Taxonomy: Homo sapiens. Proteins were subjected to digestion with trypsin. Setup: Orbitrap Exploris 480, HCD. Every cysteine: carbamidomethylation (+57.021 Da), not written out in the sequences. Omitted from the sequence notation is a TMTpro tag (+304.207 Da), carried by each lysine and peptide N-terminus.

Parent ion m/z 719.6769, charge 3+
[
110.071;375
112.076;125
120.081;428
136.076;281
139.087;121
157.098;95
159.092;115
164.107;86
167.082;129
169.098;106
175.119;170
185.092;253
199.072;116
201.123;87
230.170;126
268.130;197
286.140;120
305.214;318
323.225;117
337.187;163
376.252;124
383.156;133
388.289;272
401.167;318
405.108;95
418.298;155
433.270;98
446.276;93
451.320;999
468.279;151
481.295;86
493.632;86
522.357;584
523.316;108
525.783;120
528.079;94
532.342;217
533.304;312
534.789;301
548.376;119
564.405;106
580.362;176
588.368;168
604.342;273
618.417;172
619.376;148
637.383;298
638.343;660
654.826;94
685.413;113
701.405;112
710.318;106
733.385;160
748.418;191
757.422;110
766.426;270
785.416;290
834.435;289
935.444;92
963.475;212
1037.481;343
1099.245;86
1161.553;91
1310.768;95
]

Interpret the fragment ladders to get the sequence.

The neutral mass of the precursor (m/z 719.6769, 3+) is 2156.009 Da.

y ions read from the C-terminal end; the starting point is water plus a proton (19.018):
y1 175.119: +156.101 = R
y ion 446.276: +271.157 = a stretch of undetermined residues
y ion 533.304: +87.028 = S
y ion 604.342: +71.038 = A
y ion 733.385: +129.043 = E
y ion 834.435: +101.050 = T
y ion 963.475: +129.040 = E
End of the y ladder to MH+: 1193.54 = a stretch of undetermined residues

We read the b series from the N-terminus, starting from a proton (1.007):
b1 376.252: +375.245 = A with the terminal +304.21
b2 523.316: +147.064 = F
b3 638.343: +115.027 = D
b4 785.416: +147.073 = F

The complement of y 963.475 lies 409.13 from b 785.416: a stretch of undetermined residues

From these steps alone: AFDF[409.13]ETEAS[271.157]R.

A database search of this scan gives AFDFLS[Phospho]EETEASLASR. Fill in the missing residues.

Gap 409.13 -> LS[Phospho]E (409.125)
Gap 271.157 -> LAS (271.153)
Whole peptide: calculated 2156.000 Da, measured 2156.009.

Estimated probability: 0.99
Matched peaks: imm. F (120.081) | y1 (175.119) | intact tag (305.214) | b1 (376.252) | y4 (446.276) | b2 (523.316) | y5 (533.304) | y6 (604.342) | b3 (638.343) | y7 (733.385) | a4 (757.422) | b4 (785.416) | y8 (834.435) | y9 (963.475)